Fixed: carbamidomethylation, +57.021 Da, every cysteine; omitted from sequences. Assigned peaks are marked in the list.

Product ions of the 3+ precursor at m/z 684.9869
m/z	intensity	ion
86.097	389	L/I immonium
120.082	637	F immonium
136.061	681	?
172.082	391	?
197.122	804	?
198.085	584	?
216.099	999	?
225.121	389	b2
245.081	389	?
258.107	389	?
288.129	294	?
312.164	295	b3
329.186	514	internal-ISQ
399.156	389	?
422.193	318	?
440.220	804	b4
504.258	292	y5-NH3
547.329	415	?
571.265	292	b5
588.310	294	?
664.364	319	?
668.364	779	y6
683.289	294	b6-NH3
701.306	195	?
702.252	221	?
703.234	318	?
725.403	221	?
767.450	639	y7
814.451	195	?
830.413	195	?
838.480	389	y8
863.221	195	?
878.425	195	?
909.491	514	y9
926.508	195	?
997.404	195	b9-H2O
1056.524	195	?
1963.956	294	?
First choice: (-17.03)-QISQMEDEAEAAVFSSTVK
Confidence: 0.90
Competing matches: none found
Modifications: cyclisation to pyroglutamate on the N-terminus
Molecular formula: C87H137N21O34S
Calculated mass: 2051.9358 Da
Matched intensity: 43%
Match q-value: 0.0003
Source protein: DUF2594 family protein (FME62_11710, A0A331XU59)
Protein's organism: Klebsiella pneumoniae
Residues whose order the peaks leave open: Q1-I2, E6-E10, F14-K19

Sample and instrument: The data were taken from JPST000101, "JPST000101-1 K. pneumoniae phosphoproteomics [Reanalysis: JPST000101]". This one is from Klebsiella pneumoniae. The sample: extract: phosphopeptide enrichment. Protein cleavage by trypsin. Data were collected on TripleTOF 5600.